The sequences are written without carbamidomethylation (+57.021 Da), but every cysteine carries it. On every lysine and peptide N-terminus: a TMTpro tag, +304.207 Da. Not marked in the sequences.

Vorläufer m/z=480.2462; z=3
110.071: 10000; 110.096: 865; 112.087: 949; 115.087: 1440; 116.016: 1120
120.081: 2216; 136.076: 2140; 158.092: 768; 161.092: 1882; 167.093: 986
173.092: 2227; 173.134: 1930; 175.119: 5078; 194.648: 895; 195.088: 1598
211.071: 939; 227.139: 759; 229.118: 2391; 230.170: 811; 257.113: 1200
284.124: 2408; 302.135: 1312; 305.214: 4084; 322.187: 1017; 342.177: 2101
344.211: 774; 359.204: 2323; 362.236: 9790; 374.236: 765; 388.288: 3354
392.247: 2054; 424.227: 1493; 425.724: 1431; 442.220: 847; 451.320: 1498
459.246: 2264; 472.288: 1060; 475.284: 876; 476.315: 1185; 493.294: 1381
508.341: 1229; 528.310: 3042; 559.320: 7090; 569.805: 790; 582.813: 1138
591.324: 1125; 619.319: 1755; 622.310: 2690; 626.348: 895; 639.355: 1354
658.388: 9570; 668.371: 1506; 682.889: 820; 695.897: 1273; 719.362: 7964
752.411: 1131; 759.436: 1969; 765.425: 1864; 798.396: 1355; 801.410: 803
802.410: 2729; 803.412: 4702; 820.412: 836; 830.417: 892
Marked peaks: 175.12: y1 | 322.19: y2 | 459.25: y3 | 622.31: y4 | 719.36: y5 | 820.41: y6 | 362.24: b1 | 619.32: b3 | 158.09: y1-NH3 | 442.22: y3-NH3 | 591.32: a3 | 110.07: imm(H) | 112.09: imm(R-NH3) | 120.08: imm(F) | 136.08: imm(Y) | 305.21: tag ion
What it could be:
1) GPCTPYHFR, probability 99%
Modified residues: only the fixed ones
Elemental formula: C59[13C]7H96N16[15N]2O16S
Calculated mass: 1437.7148 Da
Share of listed intensity explained: 38%
Cleavages seen: 7 of 8
Measured neutral mass: 1437.717 Da
Specificity: one end was not made by the enzyme

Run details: The study's record names Acyrthosiphon pisum and Mus musculus. Digestion enzyme: trypsin. Fragmented using HCD.